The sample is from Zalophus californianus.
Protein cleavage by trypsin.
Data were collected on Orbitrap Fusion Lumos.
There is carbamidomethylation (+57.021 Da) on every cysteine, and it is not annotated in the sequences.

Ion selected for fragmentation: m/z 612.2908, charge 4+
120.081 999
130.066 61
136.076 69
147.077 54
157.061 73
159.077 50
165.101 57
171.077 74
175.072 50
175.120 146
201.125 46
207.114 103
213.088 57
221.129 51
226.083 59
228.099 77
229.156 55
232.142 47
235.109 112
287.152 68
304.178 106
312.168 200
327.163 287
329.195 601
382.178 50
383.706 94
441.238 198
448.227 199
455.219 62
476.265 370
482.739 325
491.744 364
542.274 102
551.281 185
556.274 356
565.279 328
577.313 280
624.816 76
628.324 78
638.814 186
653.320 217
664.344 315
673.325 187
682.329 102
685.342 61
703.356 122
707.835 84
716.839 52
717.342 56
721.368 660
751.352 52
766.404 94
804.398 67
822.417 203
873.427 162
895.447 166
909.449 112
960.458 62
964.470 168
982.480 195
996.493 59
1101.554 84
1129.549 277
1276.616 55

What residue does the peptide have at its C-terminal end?
Arginine (R)

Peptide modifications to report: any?
No modifications to list.

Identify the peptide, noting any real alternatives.
FRHPDLESFFSSSSTGSTFPGR, near certain, 99%

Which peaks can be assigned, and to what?
120.08 -> immonium F; 147.08 -> int(SS-28); 157.06 -> int(SS-18); 159.08 -> int(TG); 165.10 -> y3^2+; 175.07 -> int(SS); 175.12 -> y1; 207.11 -> int(SF-28); 213.09 -> int(PD); 232.14 -> y2; 235.11 -> int(SF); 287.15 -> b2-17; 304.18 -> b2; 312.17 -> y3-17; 327.16 -> b5^2+; 329.20 -> y3; 382.18 -> int(SFF); 383.71 -> b6^2+; 441.24 -> b3; 448.23 -> b7^2+; 455.22 -> int(PDLE); 476.27 -> y4; 482.74 -> b8-18^2+; 491.74 -> b8^2+; 556.27 -> b9-18^2+; 565.28 -> b9^2+; 577.31 -> y5; 638.81 -> b10^2+; 653.32 -> b5; 664.34 -> y6; 673.33 -> b11-18^2+; 682.33 -> b11^2+; 703.36 -> y7-18; 716.84 -> b12-18^2+; 717.34 -> b12-18^2+ isotope; 721.37 -> y7; 766.40 -> b6; 804.40 -> y8-18; 822.42 -> y8; 895.45 -> b7; 909.45 -> y9; 964.47 -> b8-18; 982.48 -> b8; 1101.55 -> a9; 1129.55 -> b9; 1276.62 -> b10

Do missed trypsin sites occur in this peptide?
Missed after R2; count 1.